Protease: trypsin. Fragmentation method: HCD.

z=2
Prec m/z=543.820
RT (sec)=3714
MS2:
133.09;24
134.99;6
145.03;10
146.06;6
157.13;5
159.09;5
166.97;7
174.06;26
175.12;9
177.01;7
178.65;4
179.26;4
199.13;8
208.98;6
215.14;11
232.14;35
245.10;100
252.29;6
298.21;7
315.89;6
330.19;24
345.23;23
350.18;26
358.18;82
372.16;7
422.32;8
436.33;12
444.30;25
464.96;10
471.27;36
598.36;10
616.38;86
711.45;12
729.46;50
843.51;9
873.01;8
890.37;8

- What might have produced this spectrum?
  1. (ac)-MALLATVLGR	0.99

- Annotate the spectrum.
  175.12 y1+, 232.14 y2+, 345.23 y3+, 444.30 y4+, 616.38 y6+, 729.46 y7+, 174.06 b1+, 245.10 b2+, 358.18 b3+, 471.27 b4+, 598.36 y6-H2O+, 711.45 y7-H2O+, 146.06 a1+, 330.19 a3+

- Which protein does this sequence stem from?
  Multifunctional protein CAD (CAD, P27708), residues 2215 to 2224.

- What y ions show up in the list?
  y1, y2, y3, y4, y6 and y7.

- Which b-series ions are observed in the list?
  b1, b2, b3 and b4.